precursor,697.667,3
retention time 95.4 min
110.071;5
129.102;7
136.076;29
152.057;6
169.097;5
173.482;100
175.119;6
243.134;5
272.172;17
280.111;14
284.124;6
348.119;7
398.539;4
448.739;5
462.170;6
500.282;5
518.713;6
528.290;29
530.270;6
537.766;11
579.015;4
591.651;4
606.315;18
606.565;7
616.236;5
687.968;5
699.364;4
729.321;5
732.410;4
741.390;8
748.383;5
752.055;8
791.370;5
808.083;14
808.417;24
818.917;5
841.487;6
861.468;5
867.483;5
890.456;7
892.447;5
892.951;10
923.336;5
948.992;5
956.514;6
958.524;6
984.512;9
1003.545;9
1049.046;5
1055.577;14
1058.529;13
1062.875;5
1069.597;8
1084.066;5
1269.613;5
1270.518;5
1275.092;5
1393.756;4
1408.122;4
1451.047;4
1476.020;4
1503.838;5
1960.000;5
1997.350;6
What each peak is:
y8: 748.383
y9 +L: 861.468
y10 +P: 958.524
y11 +P: 1055.577
y11++: 528.290
y17++: 892.447
b7: 923.336
b7++: 462.170
b8++ +L: 518.713
y1-H2O: 129.102
a2: 280.111
H immonium: 110.071
y17++ iso1: 892.951
Top hit: C[Carbamidomethyl]FDSFEHLPPLESGAGLSK 0.90
Explained intensity: 20% | Bonds covered: 6 of 18 | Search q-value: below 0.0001 | Protein: Uncharacterized protein (CHLRE_16g669800v5, A0A2K3CUB1) | Position in protein: 380-398 | Organism: Chlamydomonas reinhardtii
Apparently also in the isolation window: YSDPASAQALFDSEHVIDNVKVEPR (4+, m/z 697.60): y1 175.119, y2 272.172, y4 500.282, y7 841.487, y8 956.514, y9 1069.597

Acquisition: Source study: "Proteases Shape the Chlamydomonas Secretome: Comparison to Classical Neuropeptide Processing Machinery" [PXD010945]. organism=Chlamydomonas reinhardtii. Soluble secretome of mating Chlamydomonas reinhardtii gametes (plus and minus mixed) was analysed to find proteases and cleaved extracellular matrix proteins such as pherophorins. Proteins were fractionated by SDS-PAGE gel slices and identified by LC-MS/MS. Runs are replicate secretome preparations without a comparison between conditions. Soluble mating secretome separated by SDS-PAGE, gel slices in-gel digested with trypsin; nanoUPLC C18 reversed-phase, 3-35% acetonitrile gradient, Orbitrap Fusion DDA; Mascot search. Experimental condition: material: soluble secretome of mating gametes; extract: SDS-PAGE gel slice, tryptic digest. Proteins were proteolysed with trypsin. Setup: Orbitrap Fusion, HCD.